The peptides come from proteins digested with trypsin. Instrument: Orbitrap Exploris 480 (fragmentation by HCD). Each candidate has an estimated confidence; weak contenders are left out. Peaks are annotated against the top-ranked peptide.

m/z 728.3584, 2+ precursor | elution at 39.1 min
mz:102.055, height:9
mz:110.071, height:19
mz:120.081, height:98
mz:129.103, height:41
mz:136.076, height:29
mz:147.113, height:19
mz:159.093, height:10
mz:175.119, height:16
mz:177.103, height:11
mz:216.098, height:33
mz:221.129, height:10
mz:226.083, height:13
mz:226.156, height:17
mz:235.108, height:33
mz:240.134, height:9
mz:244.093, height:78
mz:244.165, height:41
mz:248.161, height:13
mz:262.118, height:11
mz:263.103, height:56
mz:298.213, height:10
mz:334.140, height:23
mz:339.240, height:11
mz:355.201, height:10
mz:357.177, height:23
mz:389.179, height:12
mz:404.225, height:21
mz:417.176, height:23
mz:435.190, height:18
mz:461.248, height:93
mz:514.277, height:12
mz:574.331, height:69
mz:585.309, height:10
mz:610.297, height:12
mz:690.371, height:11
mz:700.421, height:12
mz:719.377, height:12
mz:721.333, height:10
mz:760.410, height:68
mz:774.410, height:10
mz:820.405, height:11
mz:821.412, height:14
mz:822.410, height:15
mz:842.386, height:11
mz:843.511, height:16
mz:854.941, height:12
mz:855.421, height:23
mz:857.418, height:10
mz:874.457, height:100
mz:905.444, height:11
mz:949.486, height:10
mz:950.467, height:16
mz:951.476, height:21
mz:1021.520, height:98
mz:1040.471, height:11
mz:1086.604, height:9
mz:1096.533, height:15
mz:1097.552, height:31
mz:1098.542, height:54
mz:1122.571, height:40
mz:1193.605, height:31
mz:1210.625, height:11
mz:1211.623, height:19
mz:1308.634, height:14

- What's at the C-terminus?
  Arginine, R.

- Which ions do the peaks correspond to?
  120.08 → Imm-F
159.09 → Imm-W
175.12 → y1+
235.11 → a2+
262.12 → int FN
263.10 → b2+
334.14 → b3+
404.23 → y3+
417.18 → b4-H2O+
435.19 → b4+
461.25 → y4+
574.33 → y5+
760.41 → y6+
874.46 → y7+
1021.52 → y8+
1122.57 → y9+
1193.61 → y10+
1308.63 → y11+

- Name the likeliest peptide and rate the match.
  - FDATFNWLGTQR, 0.99

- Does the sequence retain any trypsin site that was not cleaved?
  No missed sites.

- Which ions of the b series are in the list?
  b2, b3 and b4.

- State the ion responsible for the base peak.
  m/z 874.457 is assigned as y7+, that is, the last 7 residues (NWLGTQR), charge 1+.

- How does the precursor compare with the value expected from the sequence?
  Referenced to the computed m/z of 728.3544, the error is +5.5 ppm.